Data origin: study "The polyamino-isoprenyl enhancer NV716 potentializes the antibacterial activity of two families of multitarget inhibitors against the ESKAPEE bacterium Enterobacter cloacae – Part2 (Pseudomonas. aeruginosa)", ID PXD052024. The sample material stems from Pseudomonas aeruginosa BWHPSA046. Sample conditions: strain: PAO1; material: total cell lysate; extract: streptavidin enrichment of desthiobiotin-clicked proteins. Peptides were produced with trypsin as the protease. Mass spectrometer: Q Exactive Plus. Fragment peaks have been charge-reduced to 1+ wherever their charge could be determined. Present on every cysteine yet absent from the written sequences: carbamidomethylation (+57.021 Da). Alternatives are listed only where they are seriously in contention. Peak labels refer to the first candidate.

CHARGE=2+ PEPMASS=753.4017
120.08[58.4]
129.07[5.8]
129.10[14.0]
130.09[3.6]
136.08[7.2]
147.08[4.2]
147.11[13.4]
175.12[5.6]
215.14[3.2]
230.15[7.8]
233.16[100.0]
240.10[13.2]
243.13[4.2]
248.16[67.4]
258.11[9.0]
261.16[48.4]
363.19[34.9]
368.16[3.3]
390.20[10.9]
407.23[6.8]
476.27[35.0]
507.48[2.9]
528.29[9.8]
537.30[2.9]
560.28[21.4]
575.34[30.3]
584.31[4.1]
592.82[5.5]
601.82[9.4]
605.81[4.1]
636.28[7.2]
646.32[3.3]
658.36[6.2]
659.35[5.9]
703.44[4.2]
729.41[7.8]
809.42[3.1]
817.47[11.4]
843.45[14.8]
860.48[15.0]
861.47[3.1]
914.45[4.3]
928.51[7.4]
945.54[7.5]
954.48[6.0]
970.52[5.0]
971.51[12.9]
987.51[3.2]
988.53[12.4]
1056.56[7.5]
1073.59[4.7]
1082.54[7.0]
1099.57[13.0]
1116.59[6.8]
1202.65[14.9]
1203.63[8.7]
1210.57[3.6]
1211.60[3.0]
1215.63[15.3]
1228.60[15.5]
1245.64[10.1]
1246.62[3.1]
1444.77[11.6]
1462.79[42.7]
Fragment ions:
y1 +K	147.11
y2 +T	248.16
y3 +D	363.19
y4 +L	476.27
y5 +V	575.34
y7 +NK(+43.01)	860.48
y8 +Q	988.53
y9 +Q	1116.59
y10 +E	1245.64
b2 +FL	261.16
b3 +E	390.20
b5 +QQ	646.32
y1-H2O	129.10
y1-NH3	130.09
y2-H2O	230.15
y6-NH3	729.41
y7-NH3	843.45
y8-H2O	970.52
y8-NH3	971.51
y9-NH3	1099.57
y10-NH3	1228.60
b7-NH3	914.45
a2	233.16
LE-CO internal	215.14
EQ-H2O internal	240.10
LE internal	243.13
EQ internal	258.11
imm(F)	120.08
Possible sequences:
  FLEQQNK(+43.01)VLDTK (probable, 90%)
Modifications: carbamylation on K7
Elemental formula: C66H108N18O22
Error: +0.2 ppm
Backbone bonds with an ion: 9 of 11